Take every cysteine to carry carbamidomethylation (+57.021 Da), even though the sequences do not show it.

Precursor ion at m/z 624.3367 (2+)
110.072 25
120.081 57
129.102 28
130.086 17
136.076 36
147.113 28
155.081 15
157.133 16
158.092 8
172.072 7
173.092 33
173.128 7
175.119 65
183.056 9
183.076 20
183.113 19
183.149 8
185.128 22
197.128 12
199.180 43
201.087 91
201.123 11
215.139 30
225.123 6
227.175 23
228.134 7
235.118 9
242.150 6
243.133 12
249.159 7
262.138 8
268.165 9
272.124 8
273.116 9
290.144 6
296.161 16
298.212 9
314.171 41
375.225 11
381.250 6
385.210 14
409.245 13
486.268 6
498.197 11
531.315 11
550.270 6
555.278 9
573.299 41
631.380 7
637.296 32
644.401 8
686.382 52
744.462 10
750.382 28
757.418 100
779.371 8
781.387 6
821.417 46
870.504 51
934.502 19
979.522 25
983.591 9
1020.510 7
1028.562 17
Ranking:
1. EALLALSM(ox)LDR | 99%
Modifications: oxidation on M8 | Calculated monoisotopic mass: 1246.6591 Da | Mass error: -0.2 ppm | Intensity explained: 53% | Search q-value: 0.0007
Assignments:
- 757.418: y7-CH4SO+
- 201.087: b2+
- 175.119: y1+
- 686.382: y6-CH4SO+
- 870.504: y8-CH4SO+
- 821.417: y7+
- 314.171: b3+
- 573.299: y5-CH4SO+
- 173.092: a2+
- 637.296: y5+
- 750.382: y6+
- 183.076: b2-H2O+
- 934.502: y8+
- 296.161: b3-H2O+
- 409.245: b4-H2O+
- 983.591: y9-CH4SO+
- 298.212: int ALL
- 273.116: y2-NH3+
- 158.092: y1-NH3+
- 486.268: y4-CH4SO+
- 290.144: y2+
- 550.270: y4+

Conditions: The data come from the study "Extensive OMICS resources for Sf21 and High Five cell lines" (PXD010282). Organisms in this study: Spodoptera frugiperda and Trichoplusia ni. Sample details: strain: Sf21; material: cells; extract: tryptic peptides, high pH reversed-phase prefractionated; method: MaxQuant Andromeda peak list, HCD FTMS. The proteins had been digested by trypsin. Where isotope peaks gave a fragment's charge, it was converted to its singly charged m/z.